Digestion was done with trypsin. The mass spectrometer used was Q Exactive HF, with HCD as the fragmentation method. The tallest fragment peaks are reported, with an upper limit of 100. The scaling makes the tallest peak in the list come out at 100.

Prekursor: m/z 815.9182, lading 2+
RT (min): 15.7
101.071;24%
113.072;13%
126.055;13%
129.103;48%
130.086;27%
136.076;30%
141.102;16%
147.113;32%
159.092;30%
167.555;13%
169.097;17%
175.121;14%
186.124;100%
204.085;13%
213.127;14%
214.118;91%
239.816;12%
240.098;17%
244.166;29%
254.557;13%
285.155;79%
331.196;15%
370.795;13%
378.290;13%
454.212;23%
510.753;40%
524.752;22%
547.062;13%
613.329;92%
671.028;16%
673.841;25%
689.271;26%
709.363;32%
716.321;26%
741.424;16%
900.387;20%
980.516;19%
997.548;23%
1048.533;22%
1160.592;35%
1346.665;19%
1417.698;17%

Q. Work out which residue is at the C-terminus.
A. The residue is lysine (K).

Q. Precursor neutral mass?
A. With 1.00728 as the proton mass, (m/z − 1.00728) × 2 = 1629.822 Da.

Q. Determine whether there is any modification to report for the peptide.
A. No.

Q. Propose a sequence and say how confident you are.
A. NVAWYQQKPGQSPK
Certainty: almost certain, 99%

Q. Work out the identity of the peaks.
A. 101.071 (imm Q); 129.103 (y1-H2O); 130.086 (y1-NH3); 136.076 (imm Y); 147.113 (y1); 159.092 (imm W); 186.124 (a2); 214.118 (b2); 244.166 (y2); 285.155 (b3); 331.196 (y3); 454.212 (b4-NH3); 613.329 (y6); 673.841 (y11²⁺); 709.363 (y12²⁺); 741.424 (y7); 980.516 (y9-NH3); 997.548 (y9); 1160.592 (y10); 1346.665 (y11); 1417.698 (y12)